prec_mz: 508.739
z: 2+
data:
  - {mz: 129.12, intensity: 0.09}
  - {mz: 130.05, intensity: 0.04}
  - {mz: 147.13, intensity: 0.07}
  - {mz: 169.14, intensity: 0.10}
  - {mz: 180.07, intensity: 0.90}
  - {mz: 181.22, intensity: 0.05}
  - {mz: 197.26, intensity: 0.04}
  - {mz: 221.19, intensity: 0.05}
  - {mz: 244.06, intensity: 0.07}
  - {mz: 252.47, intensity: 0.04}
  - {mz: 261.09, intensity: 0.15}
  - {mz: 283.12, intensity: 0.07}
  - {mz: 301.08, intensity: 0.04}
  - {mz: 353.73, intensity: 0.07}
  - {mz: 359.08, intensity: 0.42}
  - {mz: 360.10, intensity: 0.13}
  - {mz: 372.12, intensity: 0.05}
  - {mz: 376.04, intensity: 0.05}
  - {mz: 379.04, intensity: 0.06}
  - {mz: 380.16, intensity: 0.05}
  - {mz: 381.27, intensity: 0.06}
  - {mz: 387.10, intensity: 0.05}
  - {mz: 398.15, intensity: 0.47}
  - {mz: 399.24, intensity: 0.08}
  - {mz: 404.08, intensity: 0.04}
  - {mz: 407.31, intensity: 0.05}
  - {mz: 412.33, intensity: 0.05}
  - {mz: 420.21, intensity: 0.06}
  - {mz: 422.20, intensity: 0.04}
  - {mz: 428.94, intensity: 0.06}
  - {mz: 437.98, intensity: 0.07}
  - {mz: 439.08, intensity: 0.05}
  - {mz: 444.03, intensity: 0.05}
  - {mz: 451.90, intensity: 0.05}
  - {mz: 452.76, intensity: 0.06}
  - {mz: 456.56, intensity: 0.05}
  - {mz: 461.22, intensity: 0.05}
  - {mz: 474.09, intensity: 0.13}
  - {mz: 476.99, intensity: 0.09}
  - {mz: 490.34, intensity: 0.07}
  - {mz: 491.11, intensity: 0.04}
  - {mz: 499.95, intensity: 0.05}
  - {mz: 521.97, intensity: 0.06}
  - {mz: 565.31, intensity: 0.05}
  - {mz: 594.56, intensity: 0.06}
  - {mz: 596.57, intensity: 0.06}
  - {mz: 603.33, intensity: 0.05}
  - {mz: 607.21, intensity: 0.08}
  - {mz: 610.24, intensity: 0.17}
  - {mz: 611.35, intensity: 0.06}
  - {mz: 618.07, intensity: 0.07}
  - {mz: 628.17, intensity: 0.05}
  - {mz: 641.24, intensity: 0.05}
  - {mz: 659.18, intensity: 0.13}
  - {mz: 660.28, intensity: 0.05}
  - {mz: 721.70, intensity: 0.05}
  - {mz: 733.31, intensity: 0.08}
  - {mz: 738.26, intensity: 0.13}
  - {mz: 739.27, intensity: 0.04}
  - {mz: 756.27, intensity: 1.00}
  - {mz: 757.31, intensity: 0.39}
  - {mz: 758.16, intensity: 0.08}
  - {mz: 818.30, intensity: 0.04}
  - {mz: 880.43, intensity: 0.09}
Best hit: LM[Oxidation]PGQDPDK, 99%
Mods: oxidation on M2 | Elemental formula: C42H69N11O16S | Calculated monoisotopic mass: 1015.4644 Da | Matched intensity: 39% | Measured neutral mass: 1015.463 Da
Fragment annotation: 129.12 = y1-H2O+ | 147.13 = y1+ | 261.09 = b2+ | 359.08 = y3+ | 360.10 = y3+ M+1 | 387.10 = a4+ | 474.09 = y4+ | 659.18 = y6+ | 660.28 = y6+ M+1 | 738.26 = b7-NH3+ or y7-H2O+ | 756.27 = y7+ | 757.31 = y7+ M+1

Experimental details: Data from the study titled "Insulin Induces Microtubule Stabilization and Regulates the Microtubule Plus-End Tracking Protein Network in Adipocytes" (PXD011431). The study covers Rattus norvegicus and Mus musculus. The fragment scans are low resolution (about ±0.5 m/z).